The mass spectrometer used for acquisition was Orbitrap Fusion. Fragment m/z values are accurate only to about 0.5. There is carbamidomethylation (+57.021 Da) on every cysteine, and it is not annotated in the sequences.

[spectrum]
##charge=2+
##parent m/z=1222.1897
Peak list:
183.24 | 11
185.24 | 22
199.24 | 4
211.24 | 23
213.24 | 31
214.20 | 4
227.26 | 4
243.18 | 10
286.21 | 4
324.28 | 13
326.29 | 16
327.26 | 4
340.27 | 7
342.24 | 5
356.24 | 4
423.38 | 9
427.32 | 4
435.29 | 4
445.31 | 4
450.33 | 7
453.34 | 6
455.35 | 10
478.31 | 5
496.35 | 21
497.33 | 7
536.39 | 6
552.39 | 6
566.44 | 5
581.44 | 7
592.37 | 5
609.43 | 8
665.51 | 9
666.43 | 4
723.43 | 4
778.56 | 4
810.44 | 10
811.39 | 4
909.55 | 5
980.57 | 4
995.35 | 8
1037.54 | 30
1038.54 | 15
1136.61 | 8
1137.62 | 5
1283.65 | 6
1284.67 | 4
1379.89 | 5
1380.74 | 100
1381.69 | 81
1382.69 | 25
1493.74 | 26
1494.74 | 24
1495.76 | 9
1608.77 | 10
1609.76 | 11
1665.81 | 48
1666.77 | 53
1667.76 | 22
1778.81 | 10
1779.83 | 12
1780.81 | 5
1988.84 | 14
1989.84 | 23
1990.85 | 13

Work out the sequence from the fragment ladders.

With m/z 1222.1897 and charge 2+, the precursor has a neutral mass of 2442.365 Da.

Here is the y series, read from the C-terminus and starting from water plus a proton (19.018):
y 445.31: +426.29 = a gap of unknown composition
y 592.37: +147.06 = F
y 723.43: +131.06 = M
y 810.44: +87.01 = S
y 909.55: +99.11 = V
y 980.57: +71.02 = A
y 1037.54: +56.97 = G
y 1136.61: +99.07 = V
y 1283.65: +147.04 = F
y 1380.74: +97.09 = P
y 1493.74: +113.00 = L/I
y 1608.77: +115.03 = D
y 1665.81: +57.04 = G
y 1778.81: +113.00 = L/I
y 1988.84: +210.03 = a gap, perhaps L/I + P
Subtract the last y ion from the whole peptide (MH+): 454.53 = a gap of unknown composition

The b series is read from the N-terminus and starts from a proton (1.007):
b2 213.24: +212.23 = a gap, perhaps D + P, or L/I + V
b3 326.29: +113.05 = L/I
b4 455.35: +129.06 = E
b5 552.39: +97.04 = P
b6 665.51: +113.12 = L/I
b7 778.56: +113.05 = L/I

Result: <gap 212.23>LEPLLGDLPFVGAVSMF<gap 426.29>, incomplete where a mass is shown. Leu and Ile weigh the same, so both are written L.

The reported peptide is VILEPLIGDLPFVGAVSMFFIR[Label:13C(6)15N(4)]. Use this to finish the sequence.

Gap 212.23 -> VI (212.152)
Gap 426.29 -> FIR[Label:13C(6)15N(4)] (426.262)
Whole peptide: calculated 2442.362 Da, measured 2442.365.

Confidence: almost certain, 99%
Peak annotations: 185.24 -> y1 or a2, 213.24 -> b2, 326.29 -> b3, 445.31 -> y3, 455.35 -> b4, 552.39 -> b5, 592.37 -> y4, 665.51 -> b6, 666.43 -> b6+i, 723.43 -> y5, 778.56 -> b7, 810.44 -> y6, 811.39 -> y6+i, 909.55 -> y7, 980.57 -> y8, 995.35 -> y18^2, 1037.54 -> y9, 1038.54 -> y9+i, 1136.61 -> y10, 1137.62 -> y10+i, 1283.65 -> y11, 1284.67 -> y11+i, 1380.74 -> y12, 1381.69 -> y12+i, 1493.74 -> y13, 1494.74 -> y13+i, 1608.77 -> y14, 1609.76 -> y14+i, 1665.81 -> y15, 1666.77 -> y15+i, 1778.81 -> y16, 1779.83 -> y16+i, 1988.84 -> y18